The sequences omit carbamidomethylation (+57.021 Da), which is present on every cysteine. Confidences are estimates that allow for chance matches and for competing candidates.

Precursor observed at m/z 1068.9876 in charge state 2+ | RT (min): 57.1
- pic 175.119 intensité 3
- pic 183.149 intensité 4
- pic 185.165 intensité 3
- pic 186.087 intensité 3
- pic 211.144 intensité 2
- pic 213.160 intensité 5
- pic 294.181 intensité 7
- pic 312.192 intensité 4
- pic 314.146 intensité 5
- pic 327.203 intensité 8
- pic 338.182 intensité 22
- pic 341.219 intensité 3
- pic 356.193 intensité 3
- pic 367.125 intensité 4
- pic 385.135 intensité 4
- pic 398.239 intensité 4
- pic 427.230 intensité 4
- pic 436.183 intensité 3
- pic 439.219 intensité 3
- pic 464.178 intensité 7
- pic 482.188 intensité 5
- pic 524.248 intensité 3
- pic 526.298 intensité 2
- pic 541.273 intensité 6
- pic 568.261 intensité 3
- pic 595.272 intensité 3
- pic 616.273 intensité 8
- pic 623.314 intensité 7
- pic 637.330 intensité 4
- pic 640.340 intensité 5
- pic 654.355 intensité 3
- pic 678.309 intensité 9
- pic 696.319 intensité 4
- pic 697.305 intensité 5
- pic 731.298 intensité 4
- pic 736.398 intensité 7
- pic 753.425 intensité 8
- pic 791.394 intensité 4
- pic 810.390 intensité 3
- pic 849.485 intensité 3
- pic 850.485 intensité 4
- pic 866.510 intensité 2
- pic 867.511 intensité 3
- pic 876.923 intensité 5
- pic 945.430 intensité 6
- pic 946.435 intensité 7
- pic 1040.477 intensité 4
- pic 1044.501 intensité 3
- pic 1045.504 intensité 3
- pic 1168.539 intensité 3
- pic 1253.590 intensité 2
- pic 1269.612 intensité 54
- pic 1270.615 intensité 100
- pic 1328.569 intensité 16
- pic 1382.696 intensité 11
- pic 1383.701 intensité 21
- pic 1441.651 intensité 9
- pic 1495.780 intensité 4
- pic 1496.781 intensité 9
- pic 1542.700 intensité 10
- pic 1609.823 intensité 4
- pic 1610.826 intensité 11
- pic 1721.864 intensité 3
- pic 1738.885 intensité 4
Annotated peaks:
439.219 y3 +YEK
568.261 y4 +E
697.305 y5 +E
810.390 y6 +I
1040.477 y8 +TE
1168.539 y9 +Q
1328.569 y10 +C
1441.651 y11 +L
1542.700 y12 +T
876.923 y14++ +PL
385.135 b4
482.188 b5 +P
595.272 b6 +L
696.319 b7 +T
367.125 b4-H2O
464.178 b5-H2O
678.309 b7-H2O
791.394 b8-H2O
294.181 internal-PLT-H2O
312.192 internal-PLT
Ranked matches:
1. (pyro)-QGESPLTLCQTEIEEYEK: almost certain, 99%
Modified residues: cyclisation to pyroglutamate on the N-terminus; Calculated monoisotopic mass: 2135.9569 Da; Precursor error: +1.8 ppm; Cleavages seen: 11 of 17; Protein match: CDP-glucose-4,6-dehydratase (rfbG, P72886); Residues: 333-350; Taxon: Synechocystis sp.; Observed mass: 2135.961 Da
Likely also present: IVNAQNLLPQVTIDYDYR (2+, m/z 1068.06): y1 175.119, b2 213.160, b3 327.203, y2 338.182, b4 398.239, b5 526.298, y4 616.273, b6 640.340, y5 731.298, b7 753.425, b8 866.510, y7 945.430, y8 1044.501, y10 1269.612, y11 1382.696, y12 1495.780, y13 1609.823

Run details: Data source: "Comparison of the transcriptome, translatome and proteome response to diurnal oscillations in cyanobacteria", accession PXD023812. The specimen is from Synechocystis sp. PCC 6803 substr. GT-I. The sample: strain: PCC 6803 substrain GT-I; material: cells; medium: BG-11; setting: turbidostat photobioreactor, artificial day-night light regime, 7% CO2. Peptides were generated by digestion with trypsin. Measured on Q Exactive HF (HCD).